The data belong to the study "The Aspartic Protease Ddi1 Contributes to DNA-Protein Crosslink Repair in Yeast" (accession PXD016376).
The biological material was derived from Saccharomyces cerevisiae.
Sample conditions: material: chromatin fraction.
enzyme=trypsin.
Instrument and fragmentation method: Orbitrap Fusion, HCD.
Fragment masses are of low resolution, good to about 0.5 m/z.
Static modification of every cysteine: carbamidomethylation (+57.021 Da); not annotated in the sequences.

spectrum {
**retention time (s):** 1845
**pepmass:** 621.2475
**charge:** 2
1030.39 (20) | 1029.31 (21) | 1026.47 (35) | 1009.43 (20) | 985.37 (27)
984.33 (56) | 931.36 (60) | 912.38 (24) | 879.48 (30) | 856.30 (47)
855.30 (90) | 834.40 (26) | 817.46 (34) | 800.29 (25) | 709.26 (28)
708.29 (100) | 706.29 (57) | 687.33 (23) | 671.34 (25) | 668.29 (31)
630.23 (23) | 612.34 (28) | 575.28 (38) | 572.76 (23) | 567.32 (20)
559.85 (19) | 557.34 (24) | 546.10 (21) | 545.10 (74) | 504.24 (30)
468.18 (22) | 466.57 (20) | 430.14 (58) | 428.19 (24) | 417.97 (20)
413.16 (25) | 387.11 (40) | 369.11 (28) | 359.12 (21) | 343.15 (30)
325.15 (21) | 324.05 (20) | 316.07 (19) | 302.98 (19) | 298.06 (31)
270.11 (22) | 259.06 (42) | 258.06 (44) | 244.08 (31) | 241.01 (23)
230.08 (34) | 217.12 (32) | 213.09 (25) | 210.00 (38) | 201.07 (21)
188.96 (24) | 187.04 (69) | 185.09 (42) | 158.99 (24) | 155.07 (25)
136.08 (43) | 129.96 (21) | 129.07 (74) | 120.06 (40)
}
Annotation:
155.07,y1 +K(+8.01)
270.11,y2 +D
430.14,y3 +C
545.10,y4 +D
708.29,y5 +Y
855.30,y6 +F
428.19,y6^2
984.33,y7 +E
557.34,y8^2 +E
129.07,b2 +AG
258.06,b3 +E
387.11,b4 +E
413.16,y3-NH3
369.11,b4-H2O
230.08,a3
359.12,a4
612.34,p-H2O^2
120.06,imm. F
136.08,imm. Y
546.10,y4 isotope
709.26,y5 isotope
856.30,y6 isotope
985.37,y7 isotope
Hits:
1) AGEEFYDCDK(+8.01) [99%]
Formula: C46[13C]6H72N10[15N]2O21S
Calculated monoisotopic mass: 1240.4798 Da
Error: +0.5 ppm
Intensity explained: 45%
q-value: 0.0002
Protein: DNA mismatch repair protein MSH6 (MSH6, Q03834)
Protein positions: 535-544
Species: Saccharomyces cerevisiae